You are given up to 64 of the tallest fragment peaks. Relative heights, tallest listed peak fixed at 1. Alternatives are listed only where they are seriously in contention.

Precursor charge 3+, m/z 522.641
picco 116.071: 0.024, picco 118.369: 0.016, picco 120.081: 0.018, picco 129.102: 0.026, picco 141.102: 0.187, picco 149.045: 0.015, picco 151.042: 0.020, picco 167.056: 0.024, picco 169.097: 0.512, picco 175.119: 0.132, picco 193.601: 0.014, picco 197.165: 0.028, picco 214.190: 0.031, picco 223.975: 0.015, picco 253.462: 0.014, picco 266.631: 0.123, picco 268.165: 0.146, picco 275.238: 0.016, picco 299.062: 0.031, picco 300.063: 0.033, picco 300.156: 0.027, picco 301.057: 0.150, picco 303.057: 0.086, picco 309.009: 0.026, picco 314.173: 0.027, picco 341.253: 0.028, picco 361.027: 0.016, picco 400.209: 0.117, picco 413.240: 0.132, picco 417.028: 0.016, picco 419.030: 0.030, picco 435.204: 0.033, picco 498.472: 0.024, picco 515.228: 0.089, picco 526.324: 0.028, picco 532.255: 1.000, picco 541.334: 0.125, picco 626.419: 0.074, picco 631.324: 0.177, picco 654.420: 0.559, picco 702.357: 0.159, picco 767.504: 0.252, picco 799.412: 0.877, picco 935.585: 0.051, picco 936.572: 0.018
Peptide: KLVAELIPAVPMER
Probability: 99%
From protein: Purine nucleoside phosphorylase (NVIE_017220, A0A060HR46)
Location: 237-250
Residues the ladder does not order: K1-V3, A4-E5, M12-E13
Explained peaks: y1+ = 175.119 | y3+ = 435.204 | y4+ = 532.255 | y4++ = 266.631 | y5+ = 631.324 | y6+ = 702.357 | y7+ = 799.412 | y7++ = 400.209 | b3+ = 341.253 | b5+ = 541.334 | b6+ = 654.420 | b7+ = 767.504 | b9+ = 935.585 | y4-NH3+ = 515.228 | a2+ = 214.190 | a6+ = 626.419 | int. PA-CO = 141.102 | int. PA = 169.097 | int. PAV = 268.165 | int. VAE = 300.156 | int. AEL = 314.173 | int. LVAE = 413.240

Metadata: organism=Nitrososphaera viennensis EN76. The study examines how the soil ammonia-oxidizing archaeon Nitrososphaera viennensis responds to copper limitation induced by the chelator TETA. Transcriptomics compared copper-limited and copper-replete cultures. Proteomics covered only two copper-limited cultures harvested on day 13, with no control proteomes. Experimental condition: strain: EN76; material: cells; treatment: copper limitation (TETA chelator); time: 13 days; extract: TRIzol protein extract. Protease used: trypsin. Mass spectrometer: Q Exactive Plus. Fragments with a clear isotope pattern were recalculated as singly charged ions.